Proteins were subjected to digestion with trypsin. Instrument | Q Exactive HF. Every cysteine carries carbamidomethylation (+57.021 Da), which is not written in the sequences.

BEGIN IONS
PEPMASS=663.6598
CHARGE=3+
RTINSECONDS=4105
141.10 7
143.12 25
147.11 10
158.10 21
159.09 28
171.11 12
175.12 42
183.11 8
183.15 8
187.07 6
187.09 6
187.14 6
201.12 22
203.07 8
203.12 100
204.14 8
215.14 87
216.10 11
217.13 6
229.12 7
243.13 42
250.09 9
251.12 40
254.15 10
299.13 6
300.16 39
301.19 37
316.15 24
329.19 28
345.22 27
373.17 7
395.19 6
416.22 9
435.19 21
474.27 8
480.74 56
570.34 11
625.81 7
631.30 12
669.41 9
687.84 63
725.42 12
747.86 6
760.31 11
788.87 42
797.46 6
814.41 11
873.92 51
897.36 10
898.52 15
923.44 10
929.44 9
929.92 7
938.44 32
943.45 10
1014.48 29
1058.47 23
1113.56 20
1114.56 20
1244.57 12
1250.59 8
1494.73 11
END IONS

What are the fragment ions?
{"175.12": "y1", "345.22": "y3", "474.27": "y4", "416.22": "y7++", "480.74": "y8++", "631.30": "y10++", "687.84": "y11++", "788.87": "y13++", "873.92": "y15++", "938.44": "y16++", "243.13": "b2", "300.16": "b3", "158.10": "y1-NH3", "814.41": "y7-NH3", "943.45": "y8-NH3", "1058.47": "y9-NH3", "1244.57": "y10-NH3", "929.44": "y16-H2O++", "929.92": "y16-NH3++", "215.14": "a2", "143.12": "int GI-CO", "171.11": "int GI", "183.11": "int IS-H2O", "187.07": "int EG", "201.12": "int IS", "203.07": "int SD", "229.12": "int DL", "316.15": "int ISD", "373.17": "int GISD", "159.09": "imm(W)"}

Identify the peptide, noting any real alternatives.
IEGISDLWDESNREGIR 99%